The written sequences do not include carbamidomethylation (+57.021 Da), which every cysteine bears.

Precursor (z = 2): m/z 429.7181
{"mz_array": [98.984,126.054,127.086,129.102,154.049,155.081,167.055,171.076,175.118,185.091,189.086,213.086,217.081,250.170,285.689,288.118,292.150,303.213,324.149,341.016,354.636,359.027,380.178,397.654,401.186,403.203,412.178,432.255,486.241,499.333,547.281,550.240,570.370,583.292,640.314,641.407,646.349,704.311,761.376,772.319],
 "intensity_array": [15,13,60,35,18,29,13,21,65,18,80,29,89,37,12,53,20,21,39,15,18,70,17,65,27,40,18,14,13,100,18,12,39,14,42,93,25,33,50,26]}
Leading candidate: PDVDEKR
Certainty: near certain, 99%
Mods: none
Formula: C35H59N11O14
Explained intensity: 17%
Cleavages seen: 6 of 6
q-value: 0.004
Order not fixed by the main ion series: none
Labelled peaks: 175.12 (y1); 761.38 (y6); 213.09 (b2); 646.35 (y5); 303.21 (y2); 185.09 (a2); 547.28 (y4); 432.26 (y3)

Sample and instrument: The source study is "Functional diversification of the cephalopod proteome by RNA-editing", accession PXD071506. Species in the dataset: Homo sapiens and Doryteuthis pealeii. Proteins were digested with trypsin. Instrument: Orbitrap Exploris 480; fragmentation: HCD.